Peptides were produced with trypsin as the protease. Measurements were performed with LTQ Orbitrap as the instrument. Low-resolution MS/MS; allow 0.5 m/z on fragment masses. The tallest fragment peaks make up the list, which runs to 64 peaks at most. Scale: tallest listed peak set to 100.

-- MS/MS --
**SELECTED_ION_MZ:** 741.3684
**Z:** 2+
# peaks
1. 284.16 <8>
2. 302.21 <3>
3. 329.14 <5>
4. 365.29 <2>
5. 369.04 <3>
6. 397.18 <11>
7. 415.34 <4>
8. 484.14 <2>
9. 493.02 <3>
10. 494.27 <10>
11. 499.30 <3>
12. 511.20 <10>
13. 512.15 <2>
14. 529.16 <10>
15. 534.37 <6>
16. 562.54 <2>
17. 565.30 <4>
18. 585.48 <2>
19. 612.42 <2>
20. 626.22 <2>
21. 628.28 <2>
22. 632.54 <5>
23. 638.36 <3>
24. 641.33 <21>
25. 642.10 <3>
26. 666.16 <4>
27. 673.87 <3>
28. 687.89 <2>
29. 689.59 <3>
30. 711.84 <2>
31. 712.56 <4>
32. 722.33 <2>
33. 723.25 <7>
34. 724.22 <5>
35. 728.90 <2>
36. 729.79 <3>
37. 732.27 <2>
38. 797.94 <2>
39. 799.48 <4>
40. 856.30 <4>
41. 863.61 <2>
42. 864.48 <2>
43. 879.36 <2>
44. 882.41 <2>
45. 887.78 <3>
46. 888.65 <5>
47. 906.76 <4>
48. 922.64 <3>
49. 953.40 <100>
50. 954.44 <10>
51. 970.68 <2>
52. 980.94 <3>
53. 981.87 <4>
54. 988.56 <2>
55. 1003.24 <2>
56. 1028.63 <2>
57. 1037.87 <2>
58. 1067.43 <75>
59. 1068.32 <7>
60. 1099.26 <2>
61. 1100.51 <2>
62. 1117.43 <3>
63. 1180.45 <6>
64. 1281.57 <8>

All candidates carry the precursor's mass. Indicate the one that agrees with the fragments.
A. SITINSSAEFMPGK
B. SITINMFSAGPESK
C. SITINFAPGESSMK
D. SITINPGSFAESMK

D: SITINPGSFAESMK. The b and y ion matches total 9 for A, 9 for B, 12 for C and 18 for D.

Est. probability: 0.99
Fragment ions: b3-H2O at 284.16 | b3 at 302.21 | y3 at 365.29 | b4-H2O at 397.18 | b4 at 415.34 | y4 at 494.27 | b5-H2O at 511.20 | b5 at 529.16 | y10^2 at 534.37 | y5 at 565.30 | y12^2 at 641.33 | y7 at 799.48 | y8 at 856.30 | y9 at 953.40 | y9+i at 954.44 | b10 at 988.56 | y10 at 1067.43 | y10+i at 1068.32 | b11-NH3 at 1100.51 | b11 at 1117.43 | y11 at 1180.45 | y12 at 1281.57